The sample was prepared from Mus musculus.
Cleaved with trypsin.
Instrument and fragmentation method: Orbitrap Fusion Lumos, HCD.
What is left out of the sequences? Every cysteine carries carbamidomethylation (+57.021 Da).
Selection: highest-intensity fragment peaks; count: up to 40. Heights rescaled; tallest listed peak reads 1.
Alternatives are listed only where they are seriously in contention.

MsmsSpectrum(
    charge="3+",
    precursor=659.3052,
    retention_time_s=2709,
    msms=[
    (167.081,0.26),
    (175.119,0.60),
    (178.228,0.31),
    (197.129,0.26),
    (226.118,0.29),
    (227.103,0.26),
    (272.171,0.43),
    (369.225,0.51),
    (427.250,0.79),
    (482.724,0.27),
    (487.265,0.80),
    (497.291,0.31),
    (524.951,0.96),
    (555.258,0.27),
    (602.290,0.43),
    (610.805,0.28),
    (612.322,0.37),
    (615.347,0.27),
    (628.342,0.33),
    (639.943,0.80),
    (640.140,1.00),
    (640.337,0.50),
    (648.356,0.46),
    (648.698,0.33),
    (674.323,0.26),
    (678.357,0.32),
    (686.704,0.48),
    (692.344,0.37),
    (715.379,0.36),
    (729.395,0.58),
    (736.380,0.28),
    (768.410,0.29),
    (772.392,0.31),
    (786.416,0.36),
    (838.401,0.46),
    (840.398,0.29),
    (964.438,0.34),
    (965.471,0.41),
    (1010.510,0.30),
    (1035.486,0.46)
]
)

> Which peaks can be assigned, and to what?
175.119 is y1 +R, 272.171 is y2 +P, 369.225 is y3 +P, 497.291 is y5 +GA, 838.401 is y8 +PED, 602.290 is b6, 715.379 is b7 +L, 964.438 is y10-H3PO4, 482.724 is y10-H3PO4 2+, 1035.486 is y11-H3PO4, 674.323 is y14-H3PO4 2+, 226.118 is internal GAP

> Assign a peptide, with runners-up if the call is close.
M(ox)AQALALQAGS(ph)PEDGAPPR
Confidence in the match: firm, 99%

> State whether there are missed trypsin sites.
None present.

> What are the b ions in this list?
b6 and b7.

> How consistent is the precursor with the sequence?
The m/z should be 659.3030 in theory, so the error is +3.4 ppm.